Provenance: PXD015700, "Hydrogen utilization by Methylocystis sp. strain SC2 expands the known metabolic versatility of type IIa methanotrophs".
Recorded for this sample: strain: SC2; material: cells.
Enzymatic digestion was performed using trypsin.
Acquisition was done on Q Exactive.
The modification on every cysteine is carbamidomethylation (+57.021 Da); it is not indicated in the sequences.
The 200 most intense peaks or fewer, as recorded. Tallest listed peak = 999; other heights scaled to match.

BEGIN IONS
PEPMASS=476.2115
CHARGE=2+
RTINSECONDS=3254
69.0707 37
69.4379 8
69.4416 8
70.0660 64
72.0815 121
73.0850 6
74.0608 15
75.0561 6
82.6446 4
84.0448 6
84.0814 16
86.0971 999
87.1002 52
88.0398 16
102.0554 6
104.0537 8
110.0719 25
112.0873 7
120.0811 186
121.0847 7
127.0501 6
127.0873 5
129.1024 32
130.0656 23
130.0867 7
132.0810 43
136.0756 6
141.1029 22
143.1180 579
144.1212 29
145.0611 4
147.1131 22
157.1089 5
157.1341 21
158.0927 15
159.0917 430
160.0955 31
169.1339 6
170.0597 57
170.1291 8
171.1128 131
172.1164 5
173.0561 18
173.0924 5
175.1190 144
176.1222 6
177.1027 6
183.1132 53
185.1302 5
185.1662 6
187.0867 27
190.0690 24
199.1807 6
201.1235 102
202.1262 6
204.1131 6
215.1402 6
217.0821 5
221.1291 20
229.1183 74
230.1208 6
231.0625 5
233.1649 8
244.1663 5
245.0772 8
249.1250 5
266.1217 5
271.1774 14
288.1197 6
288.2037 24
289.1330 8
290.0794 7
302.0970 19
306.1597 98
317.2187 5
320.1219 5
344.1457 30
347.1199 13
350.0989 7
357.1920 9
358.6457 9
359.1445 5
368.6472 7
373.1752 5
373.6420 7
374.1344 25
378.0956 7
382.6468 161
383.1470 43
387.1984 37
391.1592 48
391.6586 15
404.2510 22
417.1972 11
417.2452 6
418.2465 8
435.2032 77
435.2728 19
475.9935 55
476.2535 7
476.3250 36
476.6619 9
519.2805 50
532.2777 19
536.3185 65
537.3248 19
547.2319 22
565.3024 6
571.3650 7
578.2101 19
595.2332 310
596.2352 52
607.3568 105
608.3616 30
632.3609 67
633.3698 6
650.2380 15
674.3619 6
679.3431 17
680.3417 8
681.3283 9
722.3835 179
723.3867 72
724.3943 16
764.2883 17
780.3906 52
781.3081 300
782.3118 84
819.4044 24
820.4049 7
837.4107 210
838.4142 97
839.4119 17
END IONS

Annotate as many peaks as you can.
175.12 y1 +R, 306.16 y2 +M, 435.20 y3 +E, 595.23 y4 +C, 781.31 y5 +W, 391.16 y5(2+), 171.11 b2 +GL, 357.19 b3 +W, 157.11 y1-H2O, 158.09 y1-NH3, 289.13 y2-NH3, 578.21 y4-NH3, 764.29 y5-NH3, 382.65 y5-NH3(2+), 143.12 a2, 290.08 internal CE, 347.12 internal WC, 84.04 immonium E-H2O, 86.10 immonium L/I, 102.06 immonium E, 104.05 immonium M, 112.09 immonium R-NH3, 159.09 immonium W, 87.10 immonium L/I+i, 144.12 a2+i, 160.10 immonium W+i, 172.12 b2+i, 176.12 y1+i, 383.15 y5-NH3(2+)+i, 391.66 y5(2+)+i, 596.24 y4+i, 782.31 y5+i

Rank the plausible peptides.
GLWCEMR
ID confidence: 98%

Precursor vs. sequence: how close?
Theory gives m/z 476.2124; the error is then -1.9 ppm.

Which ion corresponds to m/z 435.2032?
The identity of the m/z 435.2032 peak is y3: the last 3 residues (EMR), charge 1+.

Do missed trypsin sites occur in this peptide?
The peptide contains none.